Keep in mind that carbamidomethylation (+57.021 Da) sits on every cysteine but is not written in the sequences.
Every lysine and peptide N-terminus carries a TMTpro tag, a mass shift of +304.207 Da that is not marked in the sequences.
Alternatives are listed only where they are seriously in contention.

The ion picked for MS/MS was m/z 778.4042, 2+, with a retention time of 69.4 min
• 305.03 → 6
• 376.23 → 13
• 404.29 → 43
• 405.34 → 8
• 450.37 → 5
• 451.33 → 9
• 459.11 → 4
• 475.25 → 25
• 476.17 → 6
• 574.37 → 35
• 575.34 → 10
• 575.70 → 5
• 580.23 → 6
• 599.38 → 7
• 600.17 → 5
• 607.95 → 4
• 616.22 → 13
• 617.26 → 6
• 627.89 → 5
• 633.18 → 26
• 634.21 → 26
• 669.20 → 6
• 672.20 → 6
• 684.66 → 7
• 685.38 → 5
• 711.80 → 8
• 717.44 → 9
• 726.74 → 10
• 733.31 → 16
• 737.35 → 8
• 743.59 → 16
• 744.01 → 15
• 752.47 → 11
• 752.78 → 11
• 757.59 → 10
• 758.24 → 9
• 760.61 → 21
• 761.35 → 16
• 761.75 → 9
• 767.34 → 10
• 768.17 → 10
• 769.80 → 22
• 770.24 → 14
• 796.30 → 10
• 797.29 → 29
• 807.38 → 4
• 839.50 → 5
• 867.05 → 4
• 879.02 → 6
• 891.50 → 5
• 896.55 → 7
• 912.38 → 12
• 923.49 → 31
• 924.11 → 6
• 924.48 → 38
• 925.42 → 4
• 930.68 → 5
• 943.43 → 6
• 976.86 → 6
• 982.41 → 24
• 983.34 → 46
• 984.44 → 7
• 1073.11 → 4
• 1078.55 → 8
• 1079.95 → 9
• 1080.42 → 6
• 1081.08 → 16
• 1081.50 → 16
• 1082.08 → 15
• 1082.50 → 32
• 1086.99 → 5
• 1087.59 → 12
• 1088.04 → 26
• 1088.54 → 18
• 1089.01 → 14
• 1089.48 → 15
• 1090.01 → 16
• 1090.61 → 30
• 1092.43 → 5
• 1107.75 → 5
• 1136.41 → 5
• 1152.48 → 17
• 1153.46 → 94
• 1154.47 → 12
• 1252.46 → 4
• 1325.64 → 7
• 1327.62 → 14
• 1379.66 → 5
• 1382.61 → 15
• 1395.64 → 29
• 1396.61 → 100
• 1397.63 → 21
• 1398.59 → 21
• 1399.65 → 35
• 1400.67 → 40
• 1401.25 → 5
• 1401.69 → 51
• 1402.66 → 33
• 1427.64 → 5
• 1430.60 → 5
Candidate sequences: {"VAVWYPSCNR": "secure"}
Modifications: only the fixed ones
Formula: C64[13C]7H107N17[15N]2O18S
Calculated monoisotopic mass: 1554.7938 Da
Precursor error: +0.0 ppm
Precursor neutral mass: 1554.794 Da
Ion assignments: b(1) = 404.29 | b(3) = 574.37 | b(5) = 923.49 | y(5) = 633.18 | b(2) = 475.25 | y(7) = 982.41 | y(9) = 1152.48 | y(8) = 1081.50 | y(5)-NH3 = 616.22 | a(1) = 376.23 | b(3) iso1 = 575.34 | y(6) = 796.30 | b(1) iso1 = 405.34 | y(5)-NH3 iso1 = 617.26 | b(2) iso1 = 476.17

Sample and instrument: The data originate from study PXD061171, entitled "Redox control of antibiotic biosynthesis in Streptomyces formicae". The analysed material came from Streptomyces formicae. Experimental condition: material: whole-cell biomass; medium: SFM agar; time: 5 days growth. enzyme=trypsin. Instrument: Orbitrap Eclipse; fragmentation: CID. Fragment tolerance: 0.5 m/z.